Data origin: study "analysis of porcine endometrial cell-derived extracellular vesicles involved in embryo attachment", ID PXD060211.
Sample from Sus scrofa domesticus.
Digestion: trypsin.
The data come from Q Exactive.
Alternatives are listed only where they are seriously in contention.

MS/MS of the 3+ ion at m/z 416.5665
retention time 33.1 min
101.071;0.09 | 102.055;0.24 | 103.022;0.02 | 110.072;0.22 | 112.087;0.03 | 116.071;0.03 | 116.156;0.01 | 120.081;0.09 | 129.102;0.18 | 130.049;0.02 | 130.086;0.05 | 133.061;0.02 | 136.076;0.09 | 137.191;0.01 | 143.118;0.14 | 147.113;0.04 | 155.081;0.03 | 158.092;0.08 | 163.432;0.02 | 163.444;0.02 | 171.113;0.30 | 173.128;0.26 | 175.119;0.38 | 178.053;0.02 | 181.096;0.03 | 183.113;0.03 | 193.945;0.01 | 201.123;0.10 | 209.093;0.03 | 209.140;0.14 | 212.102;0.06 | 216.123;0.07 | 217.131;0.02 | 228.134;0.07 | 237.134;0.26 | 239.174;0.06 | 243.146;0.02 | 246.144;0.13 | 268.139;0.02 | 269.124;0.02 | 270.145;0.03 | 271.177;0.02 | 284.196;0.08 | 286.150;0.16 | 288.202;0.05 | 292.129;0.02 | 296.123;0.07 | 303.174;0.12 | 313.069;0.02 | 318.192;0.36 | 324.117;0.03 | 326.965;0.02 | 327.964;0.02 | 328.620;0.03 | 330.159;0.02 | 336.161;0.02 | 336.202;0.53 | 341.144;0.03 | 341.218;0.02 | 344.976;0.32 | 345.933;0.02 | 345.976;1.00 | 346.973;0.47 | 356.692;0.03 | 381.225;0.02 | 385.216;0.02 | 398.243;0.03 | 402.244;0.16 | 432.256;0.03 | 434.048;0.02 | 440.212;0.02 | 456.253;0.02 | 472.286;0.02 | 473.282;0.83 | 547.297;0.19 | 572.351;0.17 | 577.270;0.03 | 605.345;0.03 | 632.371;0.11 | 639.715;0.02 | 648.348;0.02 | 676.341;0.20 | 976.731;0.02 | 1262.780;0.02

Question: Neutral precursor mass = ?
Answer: Taking the proton mass 1.00728 off the m/z and then multiplying by 3 gives 1246.678 Da.

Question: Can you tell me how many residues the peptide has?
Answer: Number of residues: 11.

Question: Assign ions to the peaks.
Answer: {"175.119": "y1", "303.174": "y2", "402.244": "y3", "473.282": "y4", "572.351": "y5", "237.134": "b2", "336.202": "b3", "217.131": "b4^2+", "547.297": "b5", "676.341": "b6", "158.092": "y1-NH3", "286.150": "y2-NH3", "385.216": "y3-NH3", "456.253": "y4-NH3", "318.192": "b3-H2O", "330.159": "b6-NH3^2+", "209.140": "a2", "648.348": "a6", "143.118": "int(VA-CO)", "171.113": "int(VA)", "212.102": "int(PN)", "228.134": "int(VQ)", "341.144": "int(PNE)", "440.212": "int(VPNE)", "101.071": "imm Q", "102.055": "imm E", "110.072": "imm H", "112.087": "imm R-NH3"}

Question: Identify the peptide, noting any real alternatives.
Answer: HVVPNEVAVQR
Estimated probability: 99%

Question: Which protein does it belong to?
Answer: Gelsolin (GSN, P20305), residues 168 to 178; number of other genes with the same peptide: 33.